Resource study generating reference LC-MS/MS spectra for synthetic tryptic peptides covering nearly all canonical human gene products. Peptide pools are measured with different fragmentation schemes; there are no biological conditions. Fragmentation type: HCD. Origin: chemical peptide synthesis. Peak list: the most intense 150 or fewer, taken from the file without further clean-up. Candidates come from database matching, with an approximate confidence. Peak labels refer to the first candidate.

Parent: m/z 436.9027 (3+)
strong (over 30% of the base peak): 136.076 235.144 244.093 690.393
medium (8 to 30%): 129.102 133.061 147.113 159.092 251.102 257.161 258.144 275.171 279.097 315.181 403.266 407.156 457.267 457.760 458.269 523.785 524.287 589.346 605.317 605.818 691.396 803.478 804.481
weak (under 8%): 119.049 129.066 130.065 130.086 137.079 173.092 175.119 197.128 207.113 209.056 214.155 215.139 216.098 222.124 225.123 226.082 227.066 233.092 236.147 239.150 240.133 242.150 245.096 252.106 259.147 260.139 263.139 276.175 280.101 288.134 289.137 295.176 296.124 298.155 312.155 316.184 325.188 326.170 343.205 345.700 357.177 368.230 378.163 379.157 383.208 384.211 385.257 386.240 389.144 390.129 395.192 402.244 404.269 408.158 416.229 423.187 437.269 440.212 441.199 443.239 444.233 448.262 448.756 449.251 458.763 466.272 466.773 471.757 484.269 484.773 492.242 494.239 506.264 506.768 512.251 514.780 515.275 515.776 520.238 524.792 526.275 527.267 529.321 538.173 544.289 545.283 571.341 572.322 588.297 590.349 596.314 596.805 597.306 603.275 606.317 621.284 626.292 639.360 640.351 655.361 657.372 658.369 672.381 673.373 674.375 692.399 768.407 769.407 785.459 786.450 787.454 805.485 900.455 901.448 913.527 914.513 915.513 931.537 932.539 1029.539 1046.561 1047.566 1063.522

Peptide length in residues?
A total of 10 residues.

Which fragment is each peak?
147.113 -> y1, 275.171 -> y2, 403.266 -> y3, 589.346 -> y4, 295.176 -> y4^2+, 690.393 -> y5, 345.700 -> y5^2+, 803.478 -> y6, 402.244 -> y6^2+, 931.537 -> y7, 466.272 -> y7^2+, 1046.561 -> y8, 523.785 -> y8^2+, 605.317 -> y9^2+, 263.139 -> b2, 378.163 -> b3, 129.102 -> y1-H2O, 130.086 -> y1-NH3, 257.161 -> y2-H2O, 258.144 -> y2-NH3, 385.257 -> y3-H2O, 386.240 -> y3-NH3, 572.322 -> y4-NH3, 672.381 -> y5-H2O, 673.373 -> y5-NH3, 785.459 -> y6-H2O, 786.450 -> y6-NH3, 913.527 -> y7-H2O, 914.513 -> y7-NH3, 457.267 -> y7-H2O^2+, 457.760 -> y7-NH3^2+, 1029.539 -> y8-NH3, 514.780 -> y8-H2O^2+, 515.275 -> y8-NH3^2+, 596.314 -> y9-H2O^2+, 596.805 -> y9-NH3^2+, 235.144 -> a2, 197.128 -> internal LT-H2O, 214.155 -> internal QL-CO, 215.139 -> internal LT, 216.098 -> internal DQ-CO, 242.150 -> internal QL, 244.093 -> internal DQ, 251.102 -> internal YD-CO, 260.139 -> internal TW-CO, 279.097 -> internal YD, 288.134 -> internal TW, 315.181 -> internal WK, 357.177 -> internal DQL, 407.156 -> internal YDQ, 416.229 -> internal TWK, 443.239 -> internal WKQ, 520.238 -> internal YDQL, 544.289 -> internal TWKQ, 136.076 -> imm(Y), 159.092 -> imm(W), 137.079 -> imm(Y) iso1, 236.147 -> a2 iso1, 245.096 -> internal DQ iso1, 252.106 -> internal YD-CO iso1, 259.147 -> y2-NH3 iso1, 276.175 -> y2 iso1, 280.101 -> internal YD iso1, 289.137 -> internal TW iso1, 316.184 -> internal WK iso1, 404.269 -> y3 iso1, 408.158 -> internal YDQ iso1, 466.773 -> y7^2+ iso1, 515.776 -> y8-NH3^2+ iso1, 524.287 -> y8^2+ iso1, 524.792 -> y8^2+ iso2, 590.349 -> y4 iso1, 597.306 -> y9-NH3^2+ iso1, 605.818 -> y9^2+ iso1, 606.317 -> y9^2+ iso2, 674.375 -> y5-NH3 iso1, 691.396 -> y5 iso1, 692.399 -> y5 iso2, 787.454 -> y6-NH3 iso1, 804.481 -> y6 iso1, 805.485 -> y6 iso2, 915.513 -> y7-NH3 iso1, 932.539 -> y7 iso1, 1047.566 -> y8 iso1

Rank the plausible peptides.
VYDQLTWKQK (confidence 0.99)